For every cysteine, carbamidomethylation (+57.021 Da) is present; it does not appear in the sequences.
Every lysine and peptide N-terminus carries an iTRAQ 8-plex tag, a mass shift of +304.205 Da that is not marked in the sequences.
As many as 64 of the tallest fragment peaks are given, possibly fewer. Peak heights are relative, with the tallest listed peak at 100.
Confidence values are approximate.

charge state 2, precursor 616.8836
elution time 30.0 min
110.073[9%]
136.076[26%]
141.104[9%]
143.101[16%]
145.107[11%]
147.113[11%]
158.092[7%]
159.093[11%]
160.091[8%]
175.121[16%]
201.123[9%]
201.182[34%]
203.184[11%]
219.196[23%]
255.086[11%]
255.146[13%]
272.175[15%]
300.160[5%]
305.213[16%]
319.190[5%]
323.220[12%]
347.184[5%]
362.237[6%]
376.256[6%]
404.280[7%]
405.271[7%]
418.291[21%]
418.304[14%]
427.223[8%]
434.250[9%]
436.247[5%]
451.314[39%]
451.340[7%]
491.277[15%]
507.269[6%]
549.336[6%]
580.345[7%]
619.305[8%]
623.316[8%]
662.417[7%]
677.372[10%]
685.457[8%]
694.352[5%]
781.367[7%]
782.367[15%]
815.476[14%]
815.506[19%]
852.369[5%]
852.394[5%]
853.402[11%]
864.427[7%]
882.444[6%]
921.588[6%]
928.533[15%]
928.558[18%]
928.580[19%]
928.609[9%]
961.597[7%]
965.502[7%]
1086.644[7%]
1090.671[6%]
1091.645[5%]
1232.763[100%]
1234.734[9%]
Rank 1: IMVTLVPR
Match probability: 0.90
Molecular formula: C49[13C]7H101N14[15N]O13S
Precursor error: -8.3 ppm
Backbone bonds with an ion: 4 of 7
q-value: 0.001
From protein: Tyrosinase copper-binding domain-containing protein (Ahy_B10g101019, A0A444WYK0)
Residues: 1431-1438
Organism: Arachis hypogaea
Order not shown by the fragments: V3-V6
Annotation:
mz,ion
158.092,y1-NH3
175.121,y1
255.146,y2-NH3
272.175,y2
305.213,cleaved tag
418.291,b1
549.336,b2
815.476,y7
961.597,b6
1232.763,parent

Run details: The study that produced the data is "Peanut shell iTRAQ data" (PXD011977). Source organism: Arachis hypogaea. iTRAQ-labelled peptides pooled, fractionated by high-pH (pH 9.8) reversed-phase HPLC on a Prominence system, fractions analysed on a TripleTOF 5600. Experimental condition: run type: fraction series; material: shell; extract: high-pH reversed-phase peptide fraction; itraq channels: mixed treatment conditions. Proteins were cut into peptides with trypsin. Spectra from TripleTOF 5600.